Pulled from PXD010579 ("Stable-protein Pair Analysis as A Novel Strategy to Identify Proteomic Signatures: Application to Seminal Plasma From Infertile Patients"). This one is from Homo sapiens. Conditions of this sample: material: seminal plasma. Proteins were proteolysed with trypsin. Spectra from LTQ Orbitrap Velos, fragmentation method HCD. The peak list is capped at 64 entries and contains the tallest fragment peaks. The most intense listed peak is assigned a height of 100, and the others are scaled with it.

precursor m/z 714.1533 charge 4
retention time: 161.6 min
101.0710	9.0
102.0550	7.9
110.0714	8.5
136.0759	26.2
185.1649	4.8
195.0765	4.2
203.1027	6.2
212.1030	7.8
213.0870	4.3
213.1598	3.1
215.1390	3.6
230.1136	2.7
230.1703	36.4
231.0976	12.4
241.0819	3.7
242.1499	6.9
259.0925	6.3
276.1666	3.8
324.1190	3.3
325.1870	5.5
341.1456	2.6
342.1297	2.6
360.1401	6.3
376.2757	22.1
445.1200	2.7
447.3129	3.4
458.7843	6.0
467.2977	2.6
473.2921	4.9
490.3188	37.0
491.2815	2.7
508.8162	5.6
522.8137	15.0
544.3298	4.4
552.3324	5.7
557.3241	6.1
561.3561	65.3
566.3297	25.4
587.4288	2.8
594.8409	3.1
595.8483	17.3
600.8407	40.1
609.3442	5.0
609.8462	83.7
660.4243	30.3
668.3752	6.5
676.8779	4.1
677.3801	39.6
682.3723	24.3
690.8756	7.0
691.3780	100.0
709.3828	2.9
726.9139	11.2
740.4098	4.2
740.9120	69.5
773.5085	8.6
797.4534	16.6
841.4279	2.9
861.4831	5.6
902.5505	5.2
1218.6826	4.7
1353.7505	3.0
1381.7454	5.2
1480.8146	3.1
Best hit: [TMT6plex]-K[TMT6plex]QGGSQSSYVLQTEELVANK[TMT6plex]
Confidence in the match: 99%
Chemical formula: C116[13C]12H212N29[15N]3O40 | Error: -0.4 ppm | Matched intensity: 82% | Bonds covered: 15 of 19 | Species: Homo sapiens
Ion assignments: 376.28 y1 +K[TMT6plex], 490.32 y2 +N, 561.36 y3 +A, 660.42 y4 +V, 773.51 y5 +L, 902.55 y6 +E, 587.43 b1 +[TMT6plex]-K[TMT6plex], 458.78 b5++, 522.81 b6++ +Q, 566.33 b7++ +S, 1218.68 b8 +S, 609.85 b8++, 1381.75 b9 +Y, 691.38 b9++, 1480.81 b10 +V, 740.91 b10++, 797.45 b11++ +L, 861.48 b12++ +Q, 473.29 y2-NH3, 544.33 y3-NH3, 557.32 b7-H2O++, 600.84 b8-H2O++, 682.37 b9-H2O++, 1353.75 a9, 185.16 VL-CO internal, 203.10 TE-CO internal, 212.10 QT-H2O internal, 213.09 TE-H2O internal, 213.16 VL internal, 230.11 QT internal, 231.10 TE internal, 241.08 EE-H2O internal, 242.15 LQ internal, 259.09 EE internal, 342.13 TEE-H2O internal, 360.14 TEE internal, 101.07 Imm-Q, 102.06 Imm-E, 136.08 Imm-Y, 230.17 whole tag